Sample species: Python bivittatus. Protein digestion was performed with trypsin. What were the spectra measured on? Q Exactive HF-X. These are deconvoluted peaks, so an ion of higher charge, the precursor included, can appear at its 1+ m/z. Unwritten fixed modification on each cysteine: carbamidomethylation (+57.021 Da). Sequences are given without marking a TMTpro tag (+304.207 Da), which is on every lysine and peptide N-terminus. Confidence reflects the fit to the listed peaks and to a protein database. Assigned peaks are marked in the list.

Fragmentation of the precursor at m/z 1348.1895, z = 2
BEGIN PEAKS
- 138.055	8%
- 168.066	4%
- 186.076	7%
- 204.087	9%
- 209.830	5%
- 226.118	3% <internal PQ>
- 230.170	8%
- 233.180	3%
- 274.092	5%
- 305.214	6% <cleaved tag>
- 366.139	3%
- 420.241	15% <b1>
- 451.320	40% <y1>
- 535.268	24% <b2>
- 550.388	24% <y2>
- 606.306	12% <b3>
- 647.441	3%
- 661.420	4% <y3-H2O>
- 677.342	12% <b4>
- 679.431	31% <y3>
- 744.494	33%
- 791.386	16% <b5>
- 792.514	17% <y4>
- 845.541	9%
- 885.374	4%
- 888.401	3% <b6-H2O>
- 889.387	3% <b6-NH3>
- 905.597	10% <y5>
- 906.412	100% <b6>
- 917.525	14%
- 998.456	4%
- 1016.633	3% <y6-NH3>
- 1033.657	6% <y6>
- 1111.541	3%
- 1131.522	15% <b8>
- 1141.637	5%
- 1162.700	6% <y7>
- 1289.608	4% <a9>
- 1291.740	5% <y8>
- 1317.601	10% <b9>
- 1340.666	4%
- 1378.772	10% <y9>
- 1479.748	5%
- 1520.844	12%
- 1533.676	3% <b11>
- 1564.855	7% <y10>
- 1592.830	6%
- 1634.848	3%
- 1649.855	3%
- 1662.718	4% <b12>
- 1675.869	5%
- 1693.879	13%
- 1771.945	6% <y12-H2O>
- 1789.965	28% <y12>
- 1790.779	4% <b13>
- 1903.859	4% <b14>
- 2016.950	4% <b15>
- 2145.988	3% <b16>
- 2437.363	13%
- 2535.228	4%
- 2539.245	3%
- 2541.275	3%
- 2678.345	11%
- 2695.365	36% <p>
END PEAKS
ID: DDAANDPQWSEEQLIEVK
Conf.: confident, 99%
Modifications: only the fixed ones; Molecular formula: C105[13C]14H185N25[15N]4O41; Monoisotopic mass: 2694.3634 Da; Precursor error: +0.4 ppm; Explained intensity: 69%; Cleavages seen: 16 of 17; Protein: Multifunctional protein ADE2 isoform X1 (PAICS, A0A9F2KTK4); Location: 388-405; Organism: Python bivittatus; Neutral mass: 2694.364 Da; Residues whose order the peaks leave open: P7-Q8